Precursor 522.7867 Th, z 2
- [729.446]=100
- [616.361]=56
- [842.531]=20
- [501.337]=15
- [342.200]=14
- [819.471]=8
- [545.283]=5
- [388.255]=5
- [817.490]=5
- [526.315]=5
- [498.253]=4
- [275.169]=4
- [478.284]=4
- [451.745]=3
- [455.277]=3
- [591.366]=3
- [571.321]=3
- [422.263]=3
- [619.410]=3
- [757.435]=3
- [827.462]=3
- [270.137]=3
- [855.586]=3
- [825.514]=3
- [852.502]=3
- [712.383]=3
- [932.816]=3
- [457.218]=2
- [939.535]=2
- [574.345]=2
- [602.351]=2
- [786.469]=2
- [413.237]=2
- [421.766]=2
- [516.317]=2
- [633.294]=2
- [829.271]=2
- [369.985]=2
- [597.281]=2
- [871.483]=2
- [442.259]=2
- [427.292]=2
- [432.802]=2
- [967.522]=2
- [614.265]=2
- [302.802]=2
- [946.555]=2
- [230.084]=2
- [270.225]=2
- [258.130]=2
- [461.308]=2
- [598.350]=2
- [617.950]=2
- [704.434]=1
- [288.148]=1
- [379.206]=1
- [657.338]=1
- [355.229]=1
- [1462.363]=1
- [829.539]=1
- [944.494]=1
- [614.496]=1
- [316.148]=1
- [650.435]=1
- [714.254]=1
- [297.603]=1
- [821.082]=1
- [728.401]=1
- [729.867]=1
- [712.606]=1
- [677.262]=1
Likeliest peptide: SDILDLLAGK
How sure: 90%
Chemical formula: C46H81N11O16 | Precursor error: -26.2 ppm | Intensity explained: 65% | Backbone bonds with an ion: 6 of 9 | Source protein: Uncharacterized protein (PDIGIT_LOCUS9159, A0A9W4UI10) | Residues: 365-374 | Measured neutral mass: 1043.559 Da
Peaks accounted for: y3 (275.169) | a3 (288.148) | b3 (316.148) | internal-DIL (342.200) | internal-LLAG (355.229) | y4 (388.255) | internal-DLLA (413.237) | y8^2 (421.766) | y5 (501.337) | y6-H2O (598.350) | y6 (616.361) | b6 (657.338) | y7 (729.446) | y8-NH3 (825.514) | y8 (842.531) | y9-H2O (939.535)

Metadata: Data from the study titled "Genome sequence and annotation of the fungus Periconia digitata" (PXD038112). Sample source (organism): Periconia digitata. Enzymatic digestion was performed using trypsin. The instrument used was timsTOF Pro.